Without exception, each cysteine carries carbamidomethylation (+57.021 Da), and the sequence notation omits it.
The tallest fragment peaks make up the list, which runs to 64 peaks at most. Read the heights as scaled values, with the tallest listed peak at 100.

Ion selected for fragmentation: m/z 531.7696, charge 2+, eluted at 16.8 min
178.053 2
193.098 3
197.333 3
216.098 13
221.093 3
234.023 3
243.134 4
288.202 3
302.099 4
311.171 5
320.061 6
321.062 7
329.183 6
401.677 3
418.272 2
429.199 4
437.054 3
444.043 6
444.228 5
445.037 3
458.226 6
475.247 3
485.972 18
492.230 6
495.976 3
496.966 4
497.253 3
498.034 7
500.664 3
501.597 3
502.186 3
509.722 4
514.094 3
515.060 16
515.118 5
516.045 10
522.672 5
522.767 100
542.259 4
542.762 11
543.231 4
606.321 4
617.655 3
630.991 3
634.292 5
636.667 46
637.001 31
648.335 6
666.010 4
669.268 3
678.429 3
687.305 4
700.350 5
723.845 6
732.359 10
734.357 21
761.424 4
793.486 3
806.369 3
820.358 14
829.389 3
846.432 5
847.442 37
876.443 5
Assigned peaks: 216.098 [b2]; 311.171 [b3-H2O]; 329.183 [b3]; 458.226 [b4]; 492.230 [y4]; 522.767 [parent-H2O^2+]; 700.350 [b6]; 734.357 [y6]; 829.389 [b7]; 847.442 [y7]
Candidates:
#1 NTIEIEESK	near certain
Mods: none
Precursor mass error: +0.5 ppm
Explained intensity: 38%
Bonds covered: 6 of 8
Order taken from the database: N1-T2, S8-K9

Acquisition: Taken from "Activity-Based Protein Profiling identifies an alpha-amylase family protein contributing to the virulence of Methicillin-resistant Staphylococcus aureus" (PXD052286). The sample material stems from Staphylococcus aureus. Experimental condition: strain: USA300 JE2; material: cells; medium: tryptic soy agar with 100 mM MgCl2; time: 24 h growth; extract: streptavidin enrichment of probe-labelled proteins. Enzymatic digestion was performed using trypsin. These are CID spectra acquired on LTQ Orbitrap.